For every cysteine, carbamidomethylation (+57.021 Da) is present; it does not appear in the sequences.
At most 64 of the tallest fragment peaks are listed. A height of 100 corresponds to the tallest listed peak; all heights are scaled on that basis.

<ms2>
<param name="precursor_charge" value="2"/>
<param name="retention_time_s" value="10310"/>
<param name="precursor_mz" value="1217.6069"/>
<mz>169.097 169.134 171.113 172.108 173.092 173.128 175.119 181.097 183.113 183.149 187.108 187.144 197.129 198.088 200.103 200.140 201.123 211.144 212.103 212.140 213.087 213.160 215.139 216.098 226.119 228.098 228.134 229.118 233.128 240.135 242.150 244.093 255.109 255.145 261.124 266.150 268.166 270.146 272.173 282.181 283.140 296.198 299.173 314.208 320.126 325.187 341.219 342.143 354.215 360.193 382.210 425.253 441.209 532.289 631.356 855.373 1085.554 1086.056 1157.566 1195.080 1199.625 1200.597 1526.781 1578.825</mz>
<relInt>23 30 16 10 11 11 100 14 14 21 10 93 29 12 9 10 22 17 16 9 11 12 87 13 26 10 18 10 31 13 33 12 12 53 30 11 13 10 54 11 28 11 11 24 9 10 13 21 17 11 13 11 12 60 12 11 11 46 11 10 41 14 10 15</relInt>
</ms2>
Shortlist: unidentified
Measured neutral mass: 2433.199 Da

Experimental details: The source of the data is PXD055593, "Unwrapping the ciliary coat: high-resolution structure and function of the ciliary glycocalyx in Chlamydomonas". Species of origin: Chlamydomonas reinhardtii. Conditions of this sample: strain: M32; genotype: wild type; material: isolated cilia. Proteins were cut into peptides with trypsin. Instrument and fragmentation method: Q Exactive HF, HCD.